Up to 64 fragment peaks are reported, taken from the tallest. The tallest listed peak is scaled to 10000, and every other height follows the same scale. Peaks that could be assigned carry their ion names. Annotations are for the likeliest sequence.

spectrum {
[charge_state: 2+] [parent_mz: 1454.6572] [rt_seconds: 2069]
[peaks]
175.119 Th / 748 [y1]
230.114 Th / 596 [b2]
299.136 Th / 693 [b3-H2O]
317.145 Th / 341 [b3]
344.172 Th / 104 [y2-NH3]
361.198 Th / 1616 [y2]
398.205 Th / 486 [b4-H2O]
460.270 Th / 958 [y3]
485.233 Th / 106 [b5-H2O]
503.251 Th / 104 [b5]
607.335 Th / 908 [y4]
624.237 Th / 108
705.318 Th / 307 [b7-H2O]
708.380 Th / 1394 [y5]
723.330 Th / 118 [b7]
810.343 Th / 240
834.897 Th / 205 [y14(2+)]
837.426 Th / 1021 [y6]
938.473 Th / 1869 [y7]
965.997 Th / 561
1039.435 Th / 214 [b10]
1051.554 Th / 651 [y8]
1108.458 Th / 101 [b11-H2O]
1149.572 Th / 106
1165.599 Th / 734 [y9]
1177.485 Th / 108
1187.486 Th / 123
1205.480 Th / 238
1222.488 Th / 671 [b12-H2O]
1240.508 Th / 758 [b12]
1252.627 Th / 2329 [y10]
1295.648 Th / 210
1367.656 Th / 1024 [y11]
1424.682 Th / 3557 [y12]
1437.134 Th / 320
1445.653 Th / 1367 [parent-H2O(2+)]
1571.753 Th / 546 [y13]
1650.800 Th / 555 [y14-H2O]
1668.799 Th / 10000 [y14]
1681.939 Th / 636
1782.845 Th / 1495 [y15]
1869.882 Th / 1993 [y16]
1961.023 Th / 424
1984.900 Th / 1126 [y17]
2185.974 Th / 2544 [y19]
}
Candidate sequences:
  TQSVSGYSNDSNPFGDSNLTETFVWR, probability 99%
Formula: C126H182N34O46
Monoisotopic mass: 2907.2947 Da
Share of listed intensity explained: 93%
Residues the ladder does not order: T1-Q2, V4-S5, G6-Y7, S8-N9

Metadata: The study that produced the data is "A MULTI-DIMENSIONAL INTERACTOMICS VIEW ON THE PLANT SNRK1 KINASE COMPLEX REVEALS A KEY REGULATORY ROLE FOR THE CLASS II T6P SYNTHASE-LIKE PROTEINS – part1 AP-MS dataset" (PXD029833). Source organism: Arabidopsis thaliana. Protease used: trypsin.